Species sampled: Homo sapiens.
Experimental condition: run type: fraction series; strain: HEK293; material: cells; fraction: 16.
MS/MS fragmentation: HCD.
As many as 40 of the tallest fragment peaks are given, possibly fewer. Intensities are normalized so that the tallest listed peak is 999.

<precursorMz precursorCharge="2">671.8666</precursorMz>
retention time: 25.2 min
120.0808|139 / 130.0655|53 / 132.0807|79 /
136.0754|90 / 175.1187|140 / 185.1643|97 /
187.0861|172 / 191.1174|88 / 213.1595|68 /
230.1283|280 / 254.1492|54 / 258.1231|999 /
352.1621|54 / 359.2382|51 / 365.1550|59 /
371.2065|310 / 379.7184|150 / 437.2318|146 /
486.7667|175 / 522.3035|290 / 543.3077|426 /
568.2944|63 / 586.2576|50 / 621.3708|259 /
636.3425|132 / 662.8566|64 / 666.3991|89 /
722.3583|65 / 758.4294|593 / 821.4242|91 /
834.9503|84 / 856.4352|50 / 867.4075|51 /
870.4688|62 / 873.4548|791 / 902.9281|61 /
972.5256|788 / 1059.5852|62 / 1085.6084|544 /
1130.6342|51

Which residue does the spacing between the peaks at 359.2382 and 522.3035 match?
Observed difference: 163.0653. Matching residue: tyrosine (Y). Residue mass: 163.0633.

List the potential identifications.
AWLVDHVYAIR (confidence 99%)

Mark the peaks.
175.1187 -> y1 +R, 359.2382 -> y3 +AI, 522.3035 -> y4 +Y, 621.3708 -> y5 +V, 758.4294 -> y6 +H, 379.7184 -> y6^2, 873.4548 -> y7 +D, 437.2318 -> y7^2, 972.5256 -> y8 +V, 486.7667 -> y8^2, 1085.6084 -> y9 +L, 543.3077 -> y9^2, 636.3425 -> y10^2 +W, 258.1231 -> b2 +AW, 371.2065 -> b3 +L, 722.3583 -> b6 +VDH, 821.4242 -> b7 +V, 856.4352 -> y7-17, 230.1283 -> a2, 662.8566 -> parent-18^2, 185.1643 -> internal-LV-28, 213.1595 -> internal-LV, 352.1621 -> internal-VDH, 136.0754 -> imm. Y